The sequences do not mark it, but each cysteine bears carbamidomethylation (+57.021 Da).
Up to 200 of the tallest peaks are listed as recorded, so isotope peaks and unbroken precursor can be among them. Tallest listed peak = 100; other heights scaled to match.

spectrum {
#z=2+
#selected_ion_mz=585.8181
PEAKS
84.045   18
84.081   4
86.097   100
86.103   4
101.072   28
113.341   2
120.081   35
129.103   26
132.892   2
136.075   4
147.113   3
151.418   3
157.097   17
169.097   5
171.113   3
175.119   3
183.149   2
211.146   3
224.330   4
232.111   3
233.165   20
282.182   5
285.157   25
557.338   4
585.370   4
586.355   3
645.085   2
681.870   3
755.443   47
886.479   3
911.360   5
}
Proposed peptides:
#1 GVQMPTPALTR	0.98
Modified residues: none
Elemental formula: C50H87N15O15S
Monoisotopic mass: 1169.6227 Da
Mass error: -0.9 ppm
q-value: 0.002
From protein: 5'-3' exoribonuclease (SMACR_02370, A0A8S8ZRR8)
Protein positions: 848-858
Protein's organism: Sordaria macrospora
Measured neutral mass: 1169.622 Da
Ions assigned: y1+ at 175.119 | y5+ at 557.338 | y7+ at 755.443 | y8+ at 886.479 | b2+ at 157.097 | b3+ at 285.157 | a2+ at 129.103 | int. PA at 169.097 | int. PAL at 282.182 | imm Q-NH3 at 84.045 | imm L/I at 86.097 | imm Q at 101.072

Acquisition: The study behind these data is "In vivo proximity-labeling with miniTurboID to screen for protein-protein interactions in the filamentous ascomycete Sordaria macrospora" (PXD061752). Sampled organism(s): Sordaria macrospora. Proximity labeling (BioID) with a smaller miniTurboID biotin ligase was tested in the filamentous fungus Sordaria macrospora, using the STRIPAK interactor SCI1 as bait. Strains expressing SCI1-TurboID, SCI1-miniTurboID (complementing a sci1 deletion) or free TurboID (control) were grown in three biological replicates, and biotinylated proteins were enriched and identified by label-free LC-MS. Sample conditions: material: mycelium, biotin affinity-enriched proteins; medium: Biomalt maize medium. The peptides result from digestion with trypsin. The peptides were measured on Q Exactive HF. The peak lists were processed by MaxQuant, which moves fragments of known charge to their 1+ m/z.